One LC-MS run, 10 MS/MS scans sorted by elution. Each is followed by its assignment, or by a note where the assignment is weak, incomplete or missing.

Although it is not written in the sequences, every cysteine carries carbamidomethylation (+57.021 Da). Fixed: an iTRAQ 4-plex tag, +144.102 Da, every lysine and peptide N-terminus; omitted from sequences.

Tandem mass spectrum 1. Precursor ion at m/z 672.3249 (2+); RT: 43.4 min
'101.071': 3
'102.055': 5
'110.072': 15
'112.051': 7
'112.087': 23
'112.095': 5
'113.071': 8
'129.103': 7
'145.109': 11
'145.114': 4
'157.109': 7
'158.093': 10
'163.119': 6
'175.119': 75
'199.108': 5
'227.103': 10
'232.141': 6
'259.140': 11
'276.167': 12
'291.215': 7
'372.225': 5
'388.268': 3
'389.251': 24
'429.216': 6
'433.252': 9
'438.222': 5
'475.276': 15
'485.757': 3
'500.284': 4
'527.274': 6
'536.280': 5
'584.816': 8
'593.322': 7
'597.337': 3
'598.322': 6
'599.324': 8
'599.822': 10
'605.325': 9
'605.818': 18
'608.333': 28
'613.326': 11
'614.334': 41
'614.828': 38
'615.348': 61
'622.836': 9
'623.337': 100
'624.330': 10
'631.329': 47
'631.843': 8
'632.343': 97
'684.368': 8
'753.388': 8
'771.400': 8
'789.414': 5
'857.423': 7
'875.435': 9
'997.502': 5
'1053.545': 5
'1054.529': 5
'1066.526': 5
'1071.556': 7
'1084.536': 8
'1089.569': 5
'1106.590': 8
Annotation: 175.119 [y1] | 276.167 [y2] | 389.251 [y3] | 615.348 [y5] | 232.141 [b1] | 475.276 [b3] | 157.109 [y1-H2O] | 158.093 [y1-NH3] | 259.140 [y2-NH3] | 372.225 [y3-NH3] | 500.284 [y4-H2O] | 597.337 [y5-H2O] | 598.322 [y5-NH3] | 684.368 [y6-H3PO4] | 771.400 [y7-H3PO4] | 631.329 [b5-H3PO4] | 857.423 [b7-H3PO4] | 429.216 [b7-H3PO4++] | 485.757 [b8-H3PO4++] | 1071.556 [b9-H3PO4] | 536.280 [b9-H3PO4++] | 623.337 [precursor-H3PO4++] | 199.108 [int PE-CO] | 227.103 [int PE] | 102.055 [imm(E)] | 112.087 [imm(R-NH3)] | 145.109 [tag ion]
Candidate: SSRSS[+79.9663]PELTR
Confidence: 0.98
Modifications: phosphorylation on S5
Precursor neutral mass: 1342.635 Da

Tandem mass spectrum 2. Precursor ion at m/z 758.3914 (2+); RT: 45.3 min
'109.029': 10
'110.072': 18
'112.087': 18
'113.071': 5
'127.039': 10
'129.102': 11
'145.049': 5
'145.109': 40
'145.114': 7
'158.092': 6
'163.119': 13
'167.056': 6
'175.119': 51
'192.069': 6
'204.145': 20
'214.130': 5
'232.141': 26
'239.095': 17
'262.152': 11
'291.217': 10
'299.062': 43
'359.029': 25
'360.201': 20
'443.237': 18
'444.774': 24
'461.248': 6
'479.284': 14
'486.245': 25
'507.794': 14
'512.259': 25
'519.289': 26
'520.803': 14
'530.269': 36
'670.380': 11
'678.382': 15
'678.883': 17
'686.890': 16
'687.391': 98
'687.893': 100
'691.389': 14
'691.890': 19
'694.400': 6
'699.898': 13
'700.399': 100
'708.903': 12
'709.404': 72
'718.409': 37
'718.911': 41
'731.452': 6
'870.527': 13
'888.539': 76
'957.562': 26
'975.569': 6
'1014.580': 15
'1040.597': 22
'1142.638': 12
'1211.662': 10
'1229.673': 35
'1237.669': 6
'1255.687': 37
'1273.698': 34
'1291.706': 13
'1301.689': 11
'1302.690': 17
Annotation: 175.119 [y1] | 262.152 [y2] | 519.289 [y5] | 888.539 [y7] | 444.774 [y7++] | 232.141 [b1] | 360.201 [b2] | 461.248 [b3] | 158.092 [y1-NH3] | 870.527 [y7-H2O] | 957.562 [y8-H3PO4] | 479.284 [y8-H3PO4++] | 443.237 [b3-H2O] | 530.269 [b4-H3PO4] | 204.145 [a1] | 709.404 [precursor-H3PO4++] | 112.087 [imm(R-NH3)] | 145.109 [tag ion]
Candidate: SQTS[+79.9663]PKGSLSR
Confidence: 0.99
Modifications: phosphorylation on S4
Precursor neutral mass: 1514.768 Da

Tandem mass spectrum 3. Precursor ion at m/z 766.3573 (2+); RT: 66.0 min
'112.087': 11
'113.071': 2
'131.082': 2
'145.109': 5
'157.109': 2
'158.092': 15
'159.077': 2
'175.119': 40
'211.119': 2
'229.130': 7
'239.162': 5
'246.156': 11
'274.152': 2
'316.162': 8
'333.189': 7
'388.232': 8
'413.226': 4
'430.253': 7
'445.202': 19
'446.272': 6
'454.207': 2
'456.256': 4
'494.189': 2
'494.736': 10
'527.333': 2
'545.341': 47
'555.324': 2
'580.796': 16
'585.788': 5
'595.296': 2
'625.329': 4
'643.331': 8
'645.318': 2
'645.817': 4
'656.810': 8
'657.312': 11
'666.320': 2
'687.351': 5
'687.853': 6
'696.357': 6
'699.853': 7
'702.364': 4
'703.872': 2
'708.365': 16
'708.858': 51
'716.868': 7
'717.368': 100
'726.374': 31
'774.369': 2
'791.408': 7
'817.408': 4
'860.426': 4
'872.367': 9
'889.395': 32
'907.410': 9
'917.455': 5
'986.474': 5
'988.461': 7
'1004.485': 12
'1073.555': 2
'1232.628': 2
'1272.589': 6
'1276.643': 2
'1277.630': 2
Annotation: 175.119 [y1] | 246.156 [y2] | 333.189 [y3] | 446.272 [y4] | 545.341 [y5] | 791.408 [y7] | 274.152 [b1] | 430.253 [b2] | 494.189 [b7++] | 157.109 [y1-H2O] | 158.092 [y1-NH3] | 229.130 [y2-NH3] | 316.162 [y3-NH3] | 527.333 [y5-H2O] | 860.426 [y8-H3PO4] | 917.455 [y9-H3PO4] | 1004.485 [y10-H3PO4] | 580.796 [y11-H3PO4++] | 413.226 [b2-NH3] | 643.331 [b5-H3PO4] | 774.369 [b6-H3PO4] | 889.395 [b7-H3PO4] | 445.202 [b7-H3PO4++] | 988.461 [b8-H3PO4] | 494.736 [b8-H3PO4++] | 717.368 [precursor-H3PO4++] | 131.082 [int SA-CO] | 159.077 [int SA] | 112.087 [imm(R-NH3)] | 145.109 [tag ion]
Candidate: ERSGS[+79.9663]MDVISAR
Confidence: 0.95
Modifications: phosphorylation on S5
Precursor neutral mass: 1530.700 Da

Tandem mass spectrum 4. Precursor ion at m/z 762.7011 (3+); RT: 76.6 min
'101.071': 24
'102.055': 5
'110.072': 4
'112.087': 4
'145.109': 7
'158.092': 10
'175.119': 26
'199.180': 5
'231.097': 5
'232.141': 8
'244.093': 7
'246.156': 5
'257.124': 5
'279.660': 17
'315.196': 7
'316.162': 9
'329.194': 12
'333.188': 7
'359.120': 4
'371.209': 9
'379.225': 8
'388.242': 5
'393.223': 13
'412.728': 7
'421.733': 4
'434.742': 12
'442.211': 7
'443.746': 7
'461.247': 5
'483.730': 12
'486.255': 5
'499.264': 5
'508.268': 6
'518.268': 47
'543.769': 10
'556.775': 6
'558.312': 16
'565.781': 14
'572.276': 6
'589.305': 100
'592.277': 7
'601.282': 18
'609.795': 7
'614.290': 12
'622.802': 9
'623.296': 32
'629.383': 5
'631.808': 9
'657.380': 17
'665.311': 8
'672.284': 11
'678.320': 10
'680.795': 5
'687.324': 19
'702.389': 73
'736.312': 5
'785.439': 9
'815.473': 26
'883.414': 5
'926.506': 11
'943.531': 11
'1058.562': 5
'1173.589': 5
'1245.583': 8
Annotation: 175.119 [y1] | 246.156 [y2] | 333.188 [y3] | 461.247 [y4] | 518.268 [y5] | 589.305 [y6] | 702.389 [y7] | 815.473 [y8] | 943.531 [y9] | 1058.562 [y10] | 1173.589 [y11] | 232.141 [b1] | 388.242 [b2] | 883.414 [b6] | 442.211 [b6++] | 672.284 [b10++] | 736.312 [b11++] | 158.092 [y1-NH3] | 316.162 [y3-NH3] | 572.276 [y6-NH3] | 926.506 [y9-NH3] | 558.312 [b4-H3PO4] | 279.660 [b4-H3PO4++] | 657.380 [b5-H3PO4] | 329.194 [b5-H3PO4++] | 785.439 [b6-H3PO4] | 393.223 [b6-H3PO4++] | 443.746 [b7-H3PO4++] | 483.730 [b7-H2O++] | 508.268 [b8-H3PO4++] | 565.781 [b9-H3PO4++] | 1245.583 [b10-H3PO4] | 623.296 [b10-H3PO4++] | 687.324 [b11-H3PO4++] | 231.097 [int TE] | 244.093 [int DQ] | 257.124 [int AGQ] | 359.120 [int DDQ] | 101.071 [imm(Q)] | 102.055 [imm(E)] | 112.087 [imm(R-NH3)] | 145.109 [tag ion]
Candidate: SRTS[+79.9663]VQTEDDQLIAGQSAR
Confidence: 0.75
Not ruled out: SRT[+79.9663]SVQTEDDQLIAGQSAR, 0.25
Precursor neutral mass: 2285.081 Da

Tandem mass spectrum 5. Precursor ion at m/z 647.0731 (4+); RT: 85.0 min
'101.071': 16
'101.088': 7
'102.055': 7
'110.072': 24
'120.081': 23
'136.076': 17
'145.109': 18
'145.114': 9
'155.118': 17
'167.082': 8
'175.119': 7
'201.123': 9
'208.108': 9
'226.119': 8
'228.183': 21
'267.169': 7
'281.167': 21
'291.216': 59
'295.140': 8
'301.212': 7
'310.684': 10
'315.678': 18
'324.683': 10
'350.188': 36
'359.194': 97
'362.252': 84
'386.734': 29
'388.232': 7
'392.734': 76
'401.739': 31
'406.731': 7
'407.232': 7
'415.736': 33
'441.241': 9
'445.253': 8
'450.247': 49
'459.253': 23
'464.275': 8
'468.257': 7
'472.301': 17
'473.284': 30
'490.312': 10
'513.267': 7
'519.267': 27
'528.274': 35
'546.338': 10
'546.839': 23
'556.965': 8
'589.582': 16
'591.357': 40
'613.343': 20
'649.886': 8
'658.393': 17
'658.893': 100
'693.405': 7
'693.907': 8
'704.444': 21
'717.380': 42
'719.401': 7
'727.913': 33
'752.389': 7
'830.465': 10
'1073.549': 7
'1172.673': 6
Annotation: 291.216 [y1] | 362.252 [y2] | 490.312 [y3] | 591.357 [y4] | 704.444 [y5] | 546.338 [y7++] | 658.893 [y9++] | 301.212 [b1] | 464.275 [b2] | 281.167 [b3++] | 324.683 [b4++] | 472.301 [y3-H2O] | 473.284 [y3-NH3] | 649.886 [y9-H2O++] | 693.405 [y10-H3PO4++] | 315.678 [b4-H2O++] | 717.380 [b5-H3PO4] | 359.194 [b5-H3PO4++] | 830.465 [b6-H3PO4] | 415.736 [b6-H3PO4++] | 459.253 [b7-H3PO4++] | 201.123 [int IS] | 226.119 [int PQ] | 388.232 [int KD] | 613.343 [int PQKD] | 101.071 [imm(Q)] | 136.076 [imm(Y)] | 145.109 [tag ion] | 693.907 [y10-H3PO4++ isotope]
Candidate: RYPSS[+79.9663]ISSS[+79.9663]PQKDLTQAK
Confidence: 0.55
Not ruled out: RYPS[+79.9663]SISSS[+79.9663]PQKDLTQAK, 0.40
Precursor neutral mass: 2584.263 Da

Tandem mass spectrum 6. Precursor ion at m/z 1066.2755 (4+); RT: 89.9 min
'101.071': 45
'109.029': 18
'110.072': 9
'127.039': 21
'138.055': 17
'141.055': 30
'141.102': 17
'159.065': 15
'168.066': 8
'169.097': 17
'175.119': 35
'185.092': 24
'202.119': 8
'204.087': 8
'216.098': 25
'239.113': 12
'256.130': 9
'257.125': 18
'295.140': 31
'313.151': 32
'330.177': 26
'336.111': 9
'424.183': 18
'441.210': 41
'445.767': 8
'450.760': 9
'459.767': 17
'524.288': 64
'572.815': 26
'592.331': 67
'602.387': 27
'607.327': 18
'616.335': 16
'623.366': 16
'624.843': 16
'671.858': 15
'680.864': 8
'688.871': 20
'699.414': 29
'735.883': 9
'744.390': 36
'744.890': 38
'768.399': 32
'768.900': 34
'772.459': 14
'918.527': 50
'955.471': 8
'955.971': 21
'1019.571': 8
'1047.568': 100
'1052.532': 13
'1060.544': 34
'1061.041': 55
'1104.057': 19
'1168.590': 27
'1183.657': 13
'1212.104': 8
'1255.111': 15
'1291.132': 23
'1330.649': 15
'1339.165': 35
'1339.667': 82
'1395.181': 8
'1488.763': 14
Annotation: 175.119 [y1] | 699.414 [y7] | 1183.657 [y12] | 592.331 [y12++] | 602.387 [b3] | 918.527 [b6] | 459.767 [b6++] | 1047.568 [b7] | 524.288 [b7++] | 572.815 [b8++] | 616.335 [b9++] | 744.390 [b11++] | 768.399 [y16-H3PO4++] | 955.471 [y20-H3PO4++] | 1060.544 [y22-H3PO4++] | 1104.057 [y23-H3PO4++] | 1255.111 [y27-H3PO4++] | 1339.165 [y29-H3PO4++] | 772.459 [b5-H2O] | 450.760 [b6-H2O++] | 607.327 [b9-H2O++] | 735.883 [b11-NH3++] | 1019.571 [a7] | 141.102 [int PA-CO] | 169.097 [int PA] | 185.092 [int PS] | 216.098 [int SQ] | 256.130 [int PAS] | 257.125 [int QQ] | 295.140 [int PSQ-H2O] | 313.151 [int PSQ] | 441.210 [int PSQQ] | 101.071 [imm(Q)] | 744.890 [b11++ isotope] | 768.900 [y16-H3PO4++ isotope] | 1061.041 [y22-H3PO4++ isotope] | 1339.667 [y29-H3PO4++ isotope]
Candidate: KANSTQEPSQQPASSGASPLSASEGPES[+79.9663]PGSSRPSVAGLR
Confidence: 0.90
Modifications: phosphorylation on S28
Precursor neutral mass: 4261.073 Da

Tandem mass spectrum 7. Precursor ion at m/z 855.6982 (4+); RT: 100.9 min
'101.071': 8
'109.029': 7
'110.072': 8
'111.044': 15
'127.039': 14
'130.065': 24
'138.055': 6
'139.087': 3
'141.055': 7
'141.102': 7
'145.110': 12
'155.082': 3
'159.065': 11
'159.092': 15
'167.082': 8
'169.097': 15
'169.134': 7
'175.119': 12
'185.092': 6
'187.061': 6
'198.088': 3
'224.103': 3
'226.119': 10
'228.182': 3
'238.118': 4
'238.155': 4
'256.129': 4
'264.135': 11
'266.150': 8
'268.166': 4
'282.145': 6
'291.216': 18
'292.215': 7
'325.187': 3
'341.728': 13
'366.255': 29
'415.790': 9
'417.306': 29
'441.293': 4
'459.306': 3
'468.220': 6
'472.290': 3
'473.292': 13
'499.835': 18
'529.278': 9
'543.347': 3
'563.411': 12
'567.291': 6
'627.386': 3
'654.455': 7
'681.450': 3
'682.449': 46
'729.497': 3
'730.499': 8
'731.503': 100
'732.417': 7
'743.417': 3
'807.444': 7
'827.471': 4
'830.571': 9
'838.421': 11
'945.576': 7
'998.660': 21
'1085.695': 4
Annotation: 291.216 [y1] | 563.411 [y2] | 731.503 [y4] | 366.255 [y4++] | 830.571 [y5] | 415.790 [y5++] | 998.660 [y7] | 499.835 [y7++] | 1085.695 [y8] | 543.347 [y8++] | 417.306 [b1] | 682.449 [b4] | 341.728 [b4++] | 627.386 [y9-H2O++] | 827.471 [y13-NH3++] | 945.576 [b7-H3PO4] | 473.292 [b7-H3PO4++] | 654.455 [a4] | 141.102 [int PA-CO] | 167.082 [int PS-H2O] | 169.097 [int PA] | 185.092 [int PS] | 238.118 [int SPA-H2O] | 256.129 [int SPA] | 266.150 [int PPA] | 268.166 [int PAV] | 325.187 [int PVQ] | 441.293 [int PAK] | 101.071 [imm(Q)] | 159.092 [imm(W)] | 145.110 [tag ion]
Candidate: KPPAPPS[+79.9663]PVQSQS[+79.9663]PSTNWSPAVPAKK
Confidence: 0.45
Not ruled out: KPPAPPS[+79.9663]PVQS[+79.9663]QSPSTNWSPAVPAKK, 0.15; KPPAPPS[+79.9663]PVQSQSPS[+79.9663]TNWSPAVPAKK, 0.15; KPPAPPS[+79.9663]PVQSQSPST[+79.9663]NWSPAVPAKK, 0.10
Precursor neutral mass: 3418.764 Da

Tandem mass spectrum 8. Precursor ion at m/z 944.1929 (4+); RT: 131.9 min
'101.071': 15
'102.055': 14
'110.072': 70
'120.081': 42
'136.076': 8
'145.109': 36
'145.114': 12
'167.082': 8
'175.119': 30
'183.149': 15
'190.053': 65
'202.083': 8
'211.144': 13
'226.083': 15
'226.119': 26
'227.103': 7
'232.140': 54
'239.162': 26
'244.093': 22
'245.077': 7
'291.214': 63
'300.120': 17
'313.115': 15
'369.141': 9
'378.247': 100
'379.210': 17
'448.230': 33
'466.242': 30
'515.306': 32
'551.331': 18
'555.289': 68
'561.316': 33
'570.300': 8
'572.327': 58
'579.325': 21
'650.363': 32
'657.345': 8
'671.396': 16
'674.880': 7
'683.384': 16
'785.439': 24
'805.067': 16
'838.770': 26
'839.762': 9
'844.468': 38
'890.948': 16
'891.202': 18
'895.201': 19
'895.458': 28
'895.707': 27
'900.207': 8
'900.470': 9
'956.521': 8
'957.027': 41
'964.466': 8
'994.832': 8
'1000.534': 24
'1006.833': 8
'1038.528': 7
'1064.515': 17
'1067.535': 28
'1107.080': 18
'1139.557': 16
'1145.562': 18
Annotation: 291.214 [y1] | 378.247 [y2] | 515.306 [y3] | 572.327 [y4] | 671.396 [y5] | 785.439 [y6] | 232.140 [b1] | 379.210 [b2] | 466.242 [b3] | 579.325 [b4] | 650.363 [b5] | 448.230 [b3-H2O] | 561.316 [b4-H2O] | 1064.515 [b10-H3PO4] | 551.331 [a4] | 183.149 [int PI-CO] | 202.083 [int NS] | 211.144 [int PI] | 101.071 [imm(Q)] | 110.072 [imm(H)] | 120.081 [imm(F)] | 145.109 [tag ion]
Candidate: SFSLAS[+79.9663]SGNSPISQRRPS[+79.9663]QNAMSFFNVGHSK
Confidence: 0.10
Not ruled out: SFSLAS[+79.9663]SGNSPIS[+79.9663]QRRPSQNAMSFFNVGHSK, 0.10; SFSLASSGNS[+79.9663]PISQRRPS[+79.9663]QNAMSFFNVGHSK, 0.10; SFSLASSGNS[+79.9663]PIS[+79.9663]QRRPSQNAMSFFNVGHSK, 0.10
Precursor neutral mass: 3772.742 Da

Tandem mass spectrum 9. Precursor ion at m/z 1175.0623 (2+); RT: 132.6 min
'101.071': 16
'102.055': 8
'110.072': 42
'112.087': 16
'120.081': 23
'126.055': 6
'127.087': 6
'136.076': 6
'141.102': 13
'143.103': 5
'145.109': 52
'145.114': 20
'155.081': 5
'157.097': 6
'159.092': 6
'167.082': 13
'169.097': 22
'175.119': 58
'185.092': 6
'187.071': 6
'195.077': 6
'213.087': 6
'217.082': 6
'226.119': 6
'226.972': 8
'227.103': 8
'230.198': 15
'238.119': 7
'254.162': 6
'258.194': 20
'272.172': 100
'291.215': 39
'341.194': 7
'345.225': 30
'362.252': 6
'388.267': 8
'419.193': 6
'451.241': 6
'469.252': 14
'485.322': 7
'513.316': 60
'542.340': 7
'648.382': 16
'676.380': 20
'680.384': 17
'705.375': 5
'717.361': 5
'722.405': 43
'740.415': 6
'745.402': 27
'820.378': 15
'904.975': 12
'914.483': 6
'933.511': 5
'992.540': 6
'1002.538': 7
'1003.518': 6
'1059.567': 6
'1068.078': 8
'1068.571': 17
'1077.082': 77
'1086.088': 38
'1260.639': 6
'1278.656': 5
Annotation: 175.119 [y1] | 272.172 [y2] | 820.378 [y6] | 258.194 [b1] | 345.225 [b2] | 513.316 [b4] | 676.380 [b5] | 933.511 [b8] | 254.162 [y2-H2O] | 341.194 [y3-H3PO4] | 469.252 [y4-H3PO4] | 722.405 [y6-H3PO4] | 745.402 [b6-H2O] | 1002.538 [b9-H2O] | 230.198 [a1] | 485.322 [a4] | 648.382 [a5] | 141.102 [int PA-CO] | 157.097 [int SP-CO] | 167.082 [int SP-H2O] | 169.097 [int PA] | 185.092 [int SP] | 419.193 [int SPAY] | 101.071 [imm(Q)] | 112.087 [imm(R-NH3)] | 136.076 [imm(Y)] | 145.109 [tag ion]
Candidate: LSPAYSLGSLTGAS[+79.9663]PRQS[+79.9663]PR
Confidence: 0.90
Modifications: phosphorylation on S14 and phosphorylation on S18
Precursor neutral mass: 2348.110 Da

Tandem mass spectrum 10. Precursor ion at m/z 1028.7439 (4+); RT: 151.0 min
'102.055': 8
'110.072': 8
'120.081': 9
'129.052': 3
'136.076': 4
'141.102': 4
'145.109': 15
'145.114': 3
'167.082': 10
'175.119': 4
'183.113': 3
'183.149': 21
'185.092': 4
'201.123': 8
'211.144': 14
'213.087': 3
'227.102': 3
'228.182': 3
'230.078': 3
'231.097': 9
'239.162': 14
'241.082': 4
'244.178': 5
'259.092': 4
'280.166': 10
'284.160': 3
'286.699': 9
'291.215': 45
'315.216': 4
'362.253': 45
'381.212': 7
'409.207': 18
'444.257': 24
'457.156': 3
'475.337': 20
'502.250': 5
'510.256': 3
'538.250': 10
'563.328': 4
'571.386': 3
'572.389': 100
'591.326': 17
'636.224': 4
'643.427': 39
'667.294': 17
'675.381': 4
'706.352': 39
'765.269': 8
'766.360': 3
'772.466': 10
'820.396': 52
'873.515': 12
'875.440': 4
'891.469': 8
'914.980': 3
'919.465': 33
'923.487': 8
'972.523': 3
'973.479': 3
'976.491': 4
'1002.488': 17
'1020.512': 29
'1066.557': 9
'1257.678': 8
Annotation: 291.215 [y1] | 362.253 [y2] | 475.337 [y3] | 572.389 [y4] | 286.699 [y4++] | 643.427 [y5] | 772.466 [y6] | 873.515 [y7] | 1257.678 [y11] | 244.178 [b1] | 315.216 [b2] | 444.257 [b3] | 591.326 [b4] | 972.523 [y16-H3PO4++] | 1066.557 [y18-H3PO4++] | 563.328 [a4] | 167.082 [int PS-H2O] | 183.113 [int LS-H2O] | 183.149 [int PL-CO] | 185.092 [int PS] | 201.123 [int LS] | 211.144 [int PL] | 213.087 [int ET-H2O] | 231.097 [int ET] | 241.082 [int EE-H2O] | 259.092 [int EE] | 102.055 [imm(E)] | 120.081 [imm(F)] | 145.109 [tag ion]
Candidate: VAEFNNVT[+79.9663]PLSEEEVTSVKDMS[+79.9663]PSAETEAPLAK
Confidence: 0.70
Not ruled out: VAEFNNVTPLS[+79.9663]EEEVTSVKDMS[+79.9663]PSAETEAPLAK, 0.05
Precursor neutral mass: 4110.946 Da

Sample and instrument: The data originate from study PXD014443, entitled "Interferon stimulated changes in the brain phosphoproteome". Origin (species): Mus musculus. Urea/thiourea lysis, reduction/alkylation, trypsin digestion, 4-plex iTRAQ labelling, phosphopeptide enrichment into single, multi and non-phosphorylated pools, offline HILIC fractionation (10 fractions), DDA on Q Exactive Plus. Recorded for this sample: material: primary astrocytes; extract: singly phosphorylated peptides; fraction: 2. The digesting enzyme was trypsin.